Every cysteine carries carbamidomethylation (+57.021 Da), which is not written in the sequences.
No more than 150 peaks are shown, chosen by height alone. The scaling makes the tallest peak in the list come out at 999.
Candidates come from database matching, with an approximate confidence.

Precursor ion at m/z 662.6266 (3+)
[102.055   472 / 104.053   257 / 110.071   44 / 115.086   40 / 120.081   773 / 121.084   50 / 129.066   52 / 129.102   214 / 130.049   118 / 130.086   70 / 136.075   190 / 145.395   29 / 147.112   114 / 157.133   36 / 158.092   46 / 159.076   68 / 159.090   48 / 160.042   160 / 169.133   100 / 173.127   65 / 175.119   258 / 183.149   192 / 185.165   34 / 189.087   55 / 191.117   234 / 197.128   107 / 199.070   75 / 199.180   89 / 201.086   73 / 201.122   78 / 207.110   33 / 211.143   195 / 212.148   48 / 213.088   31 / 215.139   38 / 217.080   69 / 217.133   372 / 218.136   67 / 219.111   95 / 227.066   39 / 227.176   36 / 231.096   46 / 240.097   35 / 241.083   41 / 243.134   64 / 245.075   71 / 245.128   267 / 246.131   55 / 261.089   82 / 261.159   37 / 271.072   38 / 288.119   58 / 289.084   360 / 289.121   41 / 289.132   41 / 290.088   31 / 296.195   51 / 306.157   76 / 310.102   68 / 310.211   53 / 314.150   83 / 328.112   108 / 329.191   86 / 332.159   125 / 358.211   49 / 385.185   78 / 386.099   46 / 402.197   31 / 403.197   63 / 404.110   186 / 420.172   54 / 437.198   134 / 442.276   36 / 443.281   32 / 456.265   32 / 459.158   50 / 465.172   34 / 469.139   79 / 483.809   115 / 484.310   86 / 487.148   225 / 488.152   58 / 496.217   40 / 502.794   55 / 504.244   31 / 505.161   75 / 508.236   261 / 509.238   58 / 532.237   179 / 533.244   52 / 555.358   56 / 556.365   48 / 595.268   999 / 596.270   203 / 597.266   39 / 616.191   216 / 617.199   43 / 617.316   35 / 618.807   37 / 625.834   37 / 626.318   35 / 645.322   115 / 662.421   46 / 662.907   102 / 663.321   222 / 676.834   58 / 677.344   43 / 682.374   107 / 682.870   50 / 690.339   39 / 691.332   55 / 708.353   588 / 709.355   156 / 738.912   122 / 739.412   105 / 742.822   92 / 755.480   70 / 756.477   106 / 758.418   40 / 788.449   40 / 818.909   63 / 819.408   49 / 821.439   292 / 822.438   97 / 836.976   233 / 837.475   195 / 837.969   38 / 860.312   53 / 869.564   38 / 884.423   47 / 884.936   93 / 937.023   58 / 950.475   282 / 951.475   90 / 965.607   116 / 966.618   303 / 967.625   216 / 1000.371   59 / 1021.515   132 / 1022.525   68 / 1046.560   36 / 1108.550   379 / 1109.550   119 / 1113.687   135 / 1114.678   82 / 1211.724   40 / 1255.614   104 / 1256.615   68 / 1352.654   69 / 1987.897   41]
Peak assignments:
  175.119 y(1) +R
  306.157 y(2) +M
  437.198 y(3) +M
  508.236 y(4) +A
  595.268 y(5) +S
  708.353 y(6) +L
  821.439 y(7) +L
  950.475 y(8) +E
  1021.515 y(9) +A
  1108.550 y(10) +S
  1255.614 y(11) +F
  1352.654 y(12) +P
  676.834 y(12)(2+)
  160.042 b(1) +[Formyl]-M
  289.084 b(2) +E
  404.110 b(3) +D
  505.161 b(4) +T
  158.092 y(1)-17
  289.132 y(2)-17
  420.172 y(3)-17
  690.339 y(6)-18
  691.332 y(6)-17
  271.072 b(2)-18
  386.099 b(3)-18
  487.148 b(4)-18
  616.191 b(5)-18
  860.312 b(7)-18
  261.089 a(2)
  159.076 internal SA
  173.127 internal LS-28
  189.087 internal DT-28
  199.070 internal DT-18
  199.180 internal LL-28
  201.086 internal AE
  201.122 internal LS
  213.088 internal TE-18
  215.139 internal EL-28
  217.080 internal DT
  217.133 internal PF-28
  227.066 internal ED-18
  227.176 internal LL
  231.096 internal TE
  243.134 internal EL
  245.075 internal ED
  245.128 internal PF
  288.119 internal SAE
  314.150 internal PFS-18
  332.159 internal PFS
  403.197 internal PFSA
  532.237 internal PFSAE
  645.322 internal PFSAEL
  102.055 imm E
  104.053 imm M
  120.081 imm F
  121.084 imm F+i
  218.136 internal PF-28+i
  246.131 internal PF+i
  290.088 b(2)+i
  488.152 b(4)-18+i
  509.238 y(4)+i
  533.244 internal PFSAE+i
  596.270 y(5)+i
  617.199 b(5)-18+i
  709.355 y(6)+i
  822.438 y(7)+i
  951.475 y(8)+i
  1022.525 y(9)+i
  1109.550 y(10)+i
  1256.615 y(11)+i
Candidate: [Formyl]-MEDTEPFSAELLSAMMR 85%; other 15%
Theoretical neutral mass: 1984.8580 Da; Intensity explained: 61%; Cleavages seen: 16 of 16; Organism: Mus musculus; Order taken from the database: none

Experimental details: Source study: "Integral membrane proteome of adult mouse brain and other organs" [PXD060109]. The biological source of the sample is Mus musculus. Sample details: genotype: wild type; material: forebrain; extract: integral membrane fraction (carbonate-extracted); time: adult. For digestion, trypsin was used.